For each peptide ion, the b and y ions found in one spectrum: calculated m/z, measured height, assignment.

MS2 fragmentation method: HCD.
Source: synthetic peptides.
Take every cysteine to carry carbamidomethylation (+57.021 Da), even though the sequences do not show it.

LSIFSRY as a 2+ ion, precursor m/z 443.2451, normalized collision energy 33
182.0812	2	y1
201.1234	23	b2
338.1823	2	y2
343.1870	1	y5²⁺
425.2143	25	y3
572.2827	100	y4
685.3668	65	y5
772.3988	93	y6

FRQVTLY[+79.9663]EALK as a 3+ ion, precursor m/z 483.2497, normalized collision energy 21
147.1128	18	y1
260.1969	5	y2
266.1555	3	b4²⁺
316.6794	76	b5²⁺
331.2340	4	y3
373.2214	11	b6²⁺
408.6988	42	y6²⁺
432.2354	20	b3
459.2226	45	y7²⁺
460.2766	14	y4
494.7362	11	b7²⁺
531.3038	54	b4
559.2575	9	b8²⁺
594.7761	3	b9²⁺
632.3515	39	b5
650.8367	8	y10²⁺
703.3062	100	y5
745.4355	4	b6
816.3903	92	y6
917.4380	37	y7

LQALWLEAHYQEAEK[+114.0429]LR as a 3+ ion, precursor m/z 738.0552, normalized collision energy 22
175.1190	1	y1
242.1499	27	b2
313.1870	18	b3
426.2711	6	b4
530.3409	1	y3
612.3504	4	b5
644.3256	4	y9²⁺
659.3835	2	y4
677.3511	1	b11²⁺
679.8442	6	y10²⁺
725.4344	1	b6
730.4206	2	y5
741.8724	1	b12²⁺
744.3655	11	y11²⁺
777.3910	1	b13²⁺
800.9075	24	y12²⁺
893.9472	48	y13²⁺
950.4892	26	y14²⁺
986.0078	100	y15²⁺
987.5218	2	y7
1050.0371	4	y16²⁺
1150.5851	1	y8
1287.6440	2	y9